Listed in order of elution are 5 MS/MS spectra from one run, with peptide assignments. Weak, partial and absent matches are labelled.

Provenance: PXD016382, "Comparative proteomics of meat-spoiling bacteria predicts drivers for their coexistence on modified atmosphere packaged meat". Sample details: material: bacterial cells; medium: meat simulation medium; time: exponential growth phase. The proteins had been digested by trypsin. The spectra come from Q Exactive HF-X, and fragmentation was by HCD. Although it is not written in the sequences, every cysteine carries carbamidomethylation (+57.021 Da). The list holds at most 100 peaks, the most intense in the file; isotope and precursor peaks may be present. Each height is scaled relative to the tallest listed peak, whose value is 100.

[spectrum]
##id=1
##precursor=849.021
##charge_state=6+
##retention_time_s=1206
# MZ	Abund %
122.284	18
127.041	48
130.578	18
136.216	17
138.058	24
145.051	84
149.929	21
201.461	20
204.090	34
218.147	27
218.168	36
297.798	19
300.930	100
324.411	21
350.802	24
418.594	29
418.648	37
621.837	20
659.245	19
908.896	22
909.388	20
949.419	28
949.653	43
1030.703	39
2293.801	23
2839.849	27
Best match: unidentified

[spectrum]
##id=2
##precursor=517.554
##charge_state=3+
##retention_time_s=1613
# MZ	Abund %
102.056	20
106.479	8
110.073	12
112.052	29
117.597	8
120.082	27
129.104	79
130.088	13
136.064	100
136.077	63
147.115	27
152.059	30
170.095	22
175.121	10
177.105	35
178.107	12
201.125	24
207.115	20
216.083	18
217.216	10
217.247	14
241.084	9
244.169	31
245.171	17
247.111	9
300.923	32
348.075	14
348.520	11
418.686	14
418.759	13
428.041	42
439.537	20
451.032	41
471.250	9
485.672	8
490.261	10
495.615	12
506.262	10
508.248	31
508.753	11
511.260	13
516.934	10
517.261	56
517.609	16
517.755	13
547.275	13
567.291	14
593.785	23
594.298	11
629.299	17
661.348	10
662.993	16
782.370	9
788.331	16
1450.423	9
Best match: none found

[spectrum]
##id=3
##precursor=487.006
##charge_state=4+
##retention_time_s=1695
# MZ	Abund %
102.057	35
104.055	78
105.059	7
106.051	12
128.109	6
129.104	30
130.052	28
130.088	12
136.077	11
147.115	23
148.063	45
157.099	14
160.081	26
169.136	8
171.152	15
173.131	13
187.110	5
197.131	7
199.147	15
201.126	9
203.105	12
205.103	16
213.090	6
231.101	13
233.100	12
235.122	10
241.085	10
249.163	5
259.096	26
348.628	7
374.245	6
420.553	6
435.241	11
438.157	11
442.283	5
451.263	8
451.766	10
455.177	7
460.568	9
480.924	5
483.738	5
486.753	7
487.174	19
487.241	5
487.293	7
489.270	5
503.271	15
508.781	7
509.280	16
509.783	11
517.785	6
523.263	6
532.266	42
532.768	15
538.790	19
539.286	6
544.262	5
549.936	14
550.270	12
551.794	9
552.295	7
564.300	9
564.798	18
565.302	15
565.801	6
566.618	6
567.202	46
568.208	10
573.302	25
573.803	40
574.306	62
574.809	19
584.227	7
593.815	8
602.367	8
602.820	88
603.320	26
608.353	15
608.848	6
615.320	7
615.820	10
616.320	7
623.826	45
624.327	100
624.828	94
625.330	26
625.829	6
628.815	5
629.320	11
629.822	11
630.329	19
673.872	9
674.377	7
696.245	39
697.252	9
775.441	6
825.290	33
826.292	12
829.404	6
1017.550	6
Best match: no confident match

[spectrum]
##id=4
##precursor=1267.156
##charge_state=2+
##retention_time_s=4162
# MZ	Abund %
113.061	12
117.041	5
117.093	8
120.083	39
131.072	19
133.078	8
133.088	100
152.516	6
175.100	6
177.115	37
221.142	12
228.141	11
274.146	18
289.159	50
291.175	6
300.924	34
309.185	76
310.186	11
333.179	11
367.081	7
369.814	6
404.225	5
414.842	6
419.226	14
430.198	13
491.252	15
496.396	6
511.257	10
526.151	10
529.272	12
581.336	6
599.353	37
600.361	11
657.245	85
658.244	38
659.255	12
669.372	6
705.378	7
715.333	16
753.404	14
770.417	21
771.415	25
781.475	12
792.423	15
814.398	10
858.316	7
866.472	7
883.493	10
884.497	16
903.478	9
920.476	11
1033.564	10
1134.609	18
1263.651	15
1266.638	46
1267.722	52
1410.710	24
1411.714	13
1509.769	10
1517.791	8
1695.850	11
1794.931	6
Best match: no confident match

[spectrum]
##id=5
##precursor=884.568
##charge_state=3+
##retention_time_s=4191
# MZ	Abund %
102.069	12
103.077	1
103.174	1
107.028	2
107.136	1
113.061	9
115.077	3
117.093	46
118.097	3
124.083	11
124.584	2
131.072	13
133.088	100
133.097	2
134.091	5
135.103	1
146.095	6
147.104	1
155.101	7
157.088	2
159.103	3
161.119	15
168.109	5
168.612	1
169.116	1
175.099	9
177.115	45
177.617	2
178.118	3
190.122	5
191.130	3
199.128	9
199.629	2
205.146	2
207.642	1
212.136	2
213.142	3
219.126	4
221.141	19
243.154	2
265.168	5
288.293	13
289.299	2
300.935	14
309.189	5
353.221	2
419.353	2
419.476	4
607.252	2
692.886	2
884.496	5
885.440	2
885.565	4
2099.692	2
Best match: no reliable match